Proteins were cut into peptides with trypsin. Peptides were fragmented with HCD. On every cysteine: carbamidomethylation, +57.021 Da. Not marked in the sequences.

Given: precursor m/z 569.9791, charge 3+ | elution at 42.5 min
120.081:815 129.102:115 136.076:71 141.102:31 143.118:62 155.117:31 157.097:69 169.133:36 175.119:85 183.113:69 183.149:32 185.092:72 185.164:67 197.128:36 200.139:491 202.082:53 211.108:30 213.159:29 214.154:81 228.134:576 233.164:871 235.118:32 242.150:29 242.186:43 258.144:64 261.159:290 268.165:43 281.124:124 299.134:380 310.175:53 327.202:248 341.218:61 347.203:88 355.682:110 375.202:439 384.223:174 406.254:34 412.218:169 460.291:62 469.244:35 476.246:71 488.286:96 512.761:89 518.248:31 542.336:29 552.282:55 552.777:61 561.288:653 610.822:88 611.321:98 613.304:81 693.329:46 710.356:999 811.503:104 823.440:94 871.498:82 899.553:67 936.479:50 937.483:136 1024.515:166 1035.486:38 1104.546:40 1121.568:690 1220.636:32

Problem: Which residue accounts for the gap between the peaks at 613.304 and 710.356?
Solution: Delta = 97.052; match: proline (P) (residue mass 97.053).

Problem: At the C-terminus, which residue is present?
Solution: Arginine (R)

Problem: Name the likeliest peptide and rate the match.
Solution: FINLVPSNLPHEATR, probability 99%

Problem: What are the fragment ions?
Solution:
ion	m/z
y6+	710.356
a2+	233.164
F immonium	120.081
y10+	1121.568
y10++	561.288
internal IN	228.134
internal IN-CO	200.139
b3+	375.202
internal PSN	299.134
b2+	261.159
internal NLV	327.202
internal PSNL	412.218
y9+	1024.515
y8+	937.483
internal PSN-H2O	281.124
y6++	355.682
y11++ iso1	611.321
b4+	488.286
y7+	823.440
y9++	512.761
y3+	347.203
y11++	610.822
y1+	175.119
y5+	613.304
internal PS	185.092
y4+	476.246
internal PS-CO	157.097
internal LV-CO	185.164
a4+	460.291
y10-NH3++	552.777
internal INL	341.218
y10-H2O++	552.282
internal SN	202.082
y6-NH3+	693.329
y10-NH3+	1104.546
internal VP	197.128
internal VP-CO	169.133
y8++	469.244
y11+	1220.636
internal PH	235.118
internal LV	213.159

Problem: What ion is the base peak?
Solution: The peak at m/z 710.356 is assigned to y6+, which represents the last 6 residues (PHEATR), charge 1+.

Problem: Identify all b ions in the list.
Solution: b2, b3 and b4.

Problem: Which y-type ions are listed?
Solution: y1, y3, y4, y5, y6, y7, y8, y9, y10 and y11.

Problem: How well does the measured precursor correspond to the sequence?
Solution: The expected m/z is 569.9774, making the error +3.0 ppm.